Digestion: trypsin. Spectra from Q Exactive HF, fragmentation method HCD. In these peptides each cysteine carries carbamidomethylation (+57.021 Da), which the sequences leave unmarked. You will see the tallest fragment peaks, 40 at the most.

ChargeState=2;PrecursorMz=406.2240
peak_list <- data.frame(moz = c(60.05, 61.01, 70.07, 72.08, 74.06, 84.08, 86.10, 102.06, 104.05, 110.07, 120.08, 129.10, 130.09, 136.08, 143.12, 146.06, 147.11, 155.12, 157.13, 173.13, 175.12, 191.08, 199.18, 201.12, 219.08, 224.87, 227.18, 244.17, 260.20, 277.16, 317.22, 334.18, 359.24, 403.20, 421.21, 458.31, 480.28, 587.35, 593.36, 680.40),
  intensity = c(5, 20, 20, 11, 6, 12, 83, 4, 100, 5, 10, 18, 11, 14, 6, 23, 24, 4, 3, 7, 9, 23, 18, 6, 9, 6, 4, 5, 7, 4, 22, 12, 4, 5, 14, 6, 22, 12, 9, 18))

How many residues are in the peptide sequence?
Its length is 7 residues.

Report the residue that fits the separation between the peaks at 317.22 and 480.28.
Gap of 163.06 observed, consistent with residue mass 163.06 for tyrosine (Y).

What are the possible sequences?
MSLYGIK
Probability: 0.99

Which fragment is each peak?
147.11 (y(1)); 260.20 (y(2)); 317.22 (y(3)); 480.28 (y(4)); 593.36 (y(5)); 680.40 (y(6)); 219.08 (b(2)); 129.10 (y(1)-H2O); 130.09 (y(1)-NH3); 191.08 (a(2)); 173.13 (int. SL-CO); 201.12 (int. SL); 277.16 (int. LY); 334.18 (int. LYG); 421.21 (int. SLYG); 60.05 (immonium S); 84.08 (immonium K-NH3); 86.10 (immonium L/I); 104.05 (immonium M); 136.08 (immonium Y)

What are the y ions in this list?
y1, y2, y3, y4, y5 and y6.

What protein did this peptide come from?
TIGR03085 family metal-binding protein (OGH68_08885, A0ABY6I6I9), residues 87 to 93.